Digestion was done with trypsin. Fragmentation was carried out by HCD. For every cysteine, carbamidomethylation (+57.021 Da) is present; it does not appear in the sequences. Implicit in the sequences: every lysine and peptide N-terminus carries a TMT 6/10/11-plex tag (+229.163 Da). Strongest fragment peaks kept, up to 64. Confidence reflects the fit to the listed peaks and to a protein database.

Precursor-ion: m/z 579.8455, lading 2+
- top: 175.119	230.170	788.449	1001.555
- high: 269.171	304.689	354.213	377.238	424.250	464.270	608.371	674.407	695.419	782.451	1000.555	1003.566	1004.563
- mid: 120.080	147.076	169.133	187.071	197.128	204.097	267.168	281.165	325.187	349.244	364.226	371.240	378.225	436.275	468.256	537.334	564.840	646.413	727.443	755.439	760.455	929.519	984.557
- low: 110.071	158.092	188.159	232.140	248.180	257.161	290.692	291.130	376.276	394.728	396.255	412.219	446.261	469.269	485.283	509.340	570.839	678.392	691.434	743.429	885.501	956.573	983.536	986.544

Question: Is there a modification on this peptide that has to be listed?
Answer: No modification to report.

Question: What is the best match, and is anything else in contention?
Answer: FSPLNPVR
Probability correct: 99%
Lower-ranked matches: -

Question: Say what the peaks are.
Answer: 175.12 [y(1)+]; 371.24 [y(3)+]; 485.28 [y(4)+]; 695.42 [y(6)+]; 782.45 [y(7)+]; 377.24 [b(1)+]; 464.27 [b(2)+]; 674.41 [b(4)+]; 788.45 [b(5)+]; 885.50 [b(6)+]; 158.09 [y(1)-NH3+]; 257.16 [y(2)-NH3+]; 354.21 [y(3)-NH3+]; 468.26 [y(4)-NH3+]; 678.39 [y(6)-NH3+]; 446.26 [b(2)-H2O+]; 349.24 [a(1)+]; 436.28 [a(2)+]; 646.41 [a(4)+]; 760.46 [a(5)+]; 570.84 [precursor-H2O++]; 169.13 [int. PV-CO]; 197.13 [int. PV]; 325.19 [int. PLN]; 412.22 [int. SPLN]; 120.08 [F immonium]; 230.17 [intact tag]